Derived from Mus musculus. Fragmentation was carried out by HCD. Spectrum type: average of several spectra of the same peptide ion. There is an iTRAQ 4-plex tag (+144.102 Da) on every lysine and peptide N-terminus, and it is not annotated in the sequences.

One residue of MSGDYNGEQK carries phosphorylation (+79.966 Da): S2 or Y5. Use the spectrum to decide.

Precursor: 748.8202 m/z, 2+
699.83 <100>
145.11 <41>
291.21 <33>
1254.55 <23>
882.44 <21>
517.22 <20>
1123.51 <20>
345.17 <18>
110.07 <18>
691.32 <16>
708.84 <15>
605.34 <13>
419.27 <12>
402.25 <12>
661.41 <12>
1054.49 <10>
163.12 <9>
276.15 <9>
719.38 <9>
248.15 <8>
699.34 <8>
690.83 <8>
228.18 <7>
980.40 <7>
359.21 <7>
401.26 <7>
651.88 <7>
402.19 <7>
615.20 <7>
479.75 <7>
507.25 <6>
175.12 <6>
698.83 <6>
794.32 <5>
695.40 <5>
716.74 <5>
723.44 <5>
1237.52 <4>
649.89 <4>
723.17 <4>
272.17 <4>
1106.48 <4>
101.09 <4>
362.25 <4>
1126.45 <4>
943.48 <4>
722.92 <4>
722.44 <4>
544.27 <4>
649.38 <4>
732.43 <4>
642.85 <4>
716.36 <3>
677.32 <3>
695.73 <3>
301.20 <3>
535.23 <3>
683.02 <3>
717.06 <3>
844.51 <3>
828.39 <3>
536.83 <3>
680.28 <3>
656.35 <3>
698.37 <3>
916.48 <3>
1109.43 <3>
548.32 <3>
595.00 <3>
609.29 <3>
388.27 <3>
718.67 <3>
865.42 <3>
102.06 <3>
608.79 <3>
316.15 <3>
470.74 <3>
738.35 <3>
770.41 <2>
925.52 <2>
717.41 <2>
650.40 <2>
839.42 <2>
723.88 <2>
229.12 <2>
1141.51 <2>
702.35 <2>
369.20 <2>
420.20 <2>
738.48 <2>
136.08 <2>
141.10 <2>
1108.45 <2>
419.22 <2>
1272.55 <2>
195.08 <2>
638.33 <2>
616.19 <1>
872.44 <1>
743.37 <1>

The location is S2: MS(+79.97)GDYNGEQK. Placement on S2 fits b4 at 615.20, y6 at 882.44 and y8 at 1054.49; placement on Y5 does not.

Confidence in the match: 99%
Ions assigned: 291.21 -> y1; 419.27 -> y2; 548.32 -> y3; 605.34 -> y4; 719.38 -> y5; 882.44 -> y6; 1054.49 -> y8; 276.15 -> b1; 615.20 -> b4; 401.26 -> y2-18; 402.25 -> y2-17; 702.35 -> y5-17; 865.42 -> y6-17; 1123.51 -> y9-98; 345.17 -> b2-98; 402.19 -> b3-98; 517.22 -> b4-98; 680.28 -> b5-98; 794.32 -> b6-98; 980.40 -> b8-98; 1108.45 -> b9-98; 248.15 -> a1; 699.83 -> p-98^2; 102.06 -> imm E; 136.08 -> imm Y; 145.11 -> intact tag; 616.19 -> b4+i